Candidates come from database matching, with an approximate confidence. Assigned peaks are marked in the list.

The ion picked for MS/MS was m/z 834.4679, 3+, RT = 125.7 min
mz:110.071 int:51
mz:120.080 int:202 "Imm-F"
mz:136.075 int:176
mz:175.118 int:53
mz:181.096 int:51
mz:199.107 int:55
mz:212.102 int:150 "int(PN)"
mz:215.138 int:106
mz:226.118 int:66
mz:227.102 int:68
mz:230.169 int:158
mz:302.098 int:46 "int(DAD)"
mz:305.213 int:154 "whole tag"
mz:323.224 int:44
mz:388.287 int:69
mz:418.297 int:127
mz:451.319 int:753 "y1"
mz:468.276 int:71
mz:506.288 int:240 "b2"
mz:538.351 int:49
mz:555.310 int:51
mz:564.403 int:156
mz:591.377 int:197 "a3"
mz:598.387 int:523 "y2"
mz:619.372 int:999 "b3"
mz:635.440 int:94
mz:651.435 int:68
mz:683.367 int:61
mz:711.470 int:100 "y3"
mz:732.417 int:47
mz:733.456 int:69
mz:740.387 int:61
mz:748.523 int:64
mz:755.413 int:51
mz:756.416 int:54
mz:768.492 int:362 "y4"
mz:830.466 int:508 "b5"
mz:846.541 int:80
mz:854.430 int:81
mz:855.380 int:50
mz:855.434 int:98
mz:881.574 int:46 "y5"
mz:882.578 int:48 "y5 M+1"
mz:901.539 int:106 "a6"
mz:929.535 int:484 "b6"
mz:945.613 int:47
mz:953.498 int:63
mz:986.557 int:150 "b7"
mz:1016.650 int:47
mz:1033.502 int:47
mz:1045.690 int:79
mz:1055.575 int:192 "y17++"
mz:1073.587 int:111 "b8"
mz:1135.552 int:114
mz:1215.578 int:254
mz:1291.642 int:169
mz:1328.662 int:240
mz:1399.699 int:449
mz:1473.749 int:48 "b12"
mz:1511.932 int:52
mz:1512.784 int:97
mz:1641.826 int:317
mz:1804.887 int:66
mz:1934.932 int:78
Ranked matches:
1) [+304.2071]-SNLPNVGSVDADFLGLFK[+304.2071] | near certain, 99%
Formula: C102[13C]14H183N23[15N]4O33; Theoretical neutral mass: 2500.3823 Da; Precursor error: -0.2 ppm; Cleavages seen: 13 of 17; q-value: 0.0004; Protein: Crystallin beta-gamma domain containing 1 (Crybg1, A0A0G2JG52); Observed mass: 2500.382 Da

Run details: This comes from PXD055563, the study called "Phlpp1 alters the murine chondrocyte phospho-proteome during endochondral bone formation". Taxonomy: Mus musculus. Digestion was done with trypsin. Acquired on Orbitrap Fusion Lumos.